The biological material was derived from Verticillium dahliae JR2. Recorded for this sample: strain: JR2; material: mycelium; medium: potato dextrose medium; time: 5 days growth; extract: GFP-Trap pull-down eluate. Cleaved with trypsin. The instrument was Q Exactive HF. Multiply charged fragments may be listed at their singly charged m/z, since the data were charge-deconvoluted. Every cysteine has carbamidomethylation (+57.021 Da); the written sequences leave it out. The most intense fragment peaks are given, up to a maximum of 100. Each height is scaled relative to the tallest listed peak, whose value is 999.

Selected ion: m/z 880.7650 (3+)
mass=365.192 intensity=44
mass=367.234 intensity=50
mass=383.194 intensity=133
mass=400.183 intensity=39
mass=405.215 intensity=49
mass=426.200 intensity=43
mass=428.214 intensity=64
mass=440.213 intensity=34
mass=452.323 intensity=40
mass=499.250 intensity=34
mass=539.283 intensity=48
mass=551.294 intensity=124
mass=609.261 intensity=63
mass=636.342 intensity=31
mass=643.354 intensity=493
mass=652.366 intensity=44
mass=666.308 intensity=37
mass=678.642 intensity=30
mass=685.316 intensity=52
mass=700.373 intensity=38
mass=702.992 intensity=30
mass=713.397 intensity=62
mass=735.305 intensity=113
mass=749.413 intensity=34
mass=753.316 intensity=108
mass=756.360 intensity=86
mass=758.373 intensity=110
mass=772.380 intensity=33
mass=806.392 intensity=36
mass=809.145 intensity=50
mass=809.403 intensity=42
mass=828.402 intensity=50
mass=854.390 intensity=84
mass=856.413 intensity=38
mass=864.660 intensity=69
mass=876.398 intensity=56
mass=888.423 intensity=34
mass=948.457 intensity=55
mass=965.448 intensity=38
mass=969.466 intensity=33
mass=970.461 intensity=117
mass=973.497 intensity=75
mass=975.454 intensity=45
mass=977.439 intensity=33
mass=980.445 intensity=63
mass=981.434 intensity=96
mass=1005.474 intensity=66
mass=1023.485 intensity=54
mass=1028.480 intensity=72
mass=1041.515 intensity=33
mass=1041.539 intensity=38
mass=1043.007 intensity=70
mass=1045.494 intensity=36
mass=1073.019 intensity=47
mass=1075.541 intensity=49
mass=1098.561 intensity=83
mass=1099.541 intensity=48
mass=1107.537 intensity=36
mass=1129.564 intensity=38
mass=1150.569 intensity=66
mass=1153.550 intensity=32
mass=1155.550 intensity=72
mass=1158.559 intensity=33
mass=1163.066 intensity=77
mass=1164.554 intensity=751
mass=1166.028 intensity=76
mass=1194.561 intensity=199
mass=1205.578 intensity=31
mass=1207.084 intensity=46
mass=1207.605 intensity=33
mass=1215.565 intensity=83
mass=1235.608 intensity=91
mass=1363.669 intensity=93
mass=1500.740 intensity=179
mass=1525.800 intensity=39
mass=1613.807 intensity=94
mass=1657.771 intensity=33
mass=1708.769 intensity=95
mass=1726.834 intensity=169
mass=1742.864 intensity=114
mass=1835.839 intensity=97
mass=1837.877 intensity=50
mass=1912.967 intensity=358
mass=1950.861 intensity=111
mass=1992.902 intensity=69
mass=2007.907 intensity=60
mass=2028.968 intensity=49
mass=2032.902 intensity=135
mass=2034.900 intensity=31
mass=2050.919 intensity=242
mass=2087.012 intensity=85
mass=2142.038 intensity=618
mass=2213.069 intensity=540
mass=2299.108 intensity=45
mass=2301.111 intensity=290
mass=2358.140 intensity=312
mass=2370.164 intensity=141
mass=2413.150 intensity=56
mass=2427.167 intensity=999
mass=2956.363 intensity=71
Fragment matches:
y4	551.294
y5 +D	666.308
y6^2 +V	383.194
y8 +YL	1041.539
y9 +G	1098.561
y10 +H	1235.608
y12 +GA	1363.669
y13 +H	1500.740
y14 +I	1613.807
y15 +E	1742.864
y17 +GI	1912.967
y19^2 +GD	1043.007
y20 +G	2142.038
y21 +A	2213.069
y22^2 +D	1164.554
y23 +V	2427.167
b4	428.214
b5 +A	499.250
b21^2	1045.494
y17-NH3^2	948.457
y22-H2O^2	1155.550
y23-NH3^2	1205.578
Call: NVVDAGGDGIEIHGAHGYLVDQFTR
Certainty: very high, 99%
PTMs: none; Formula: C115H174N34O38; Precursor error: +0.1 ppm; Intensity explained: 44%; Bonds covered: 16 of 24; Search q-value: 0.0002; Neutral mass: 2639.273 Da; Order taken from the database: N1-V2, G7-D8, G9-I10, G14-A15, Y18-L19, Q22-R25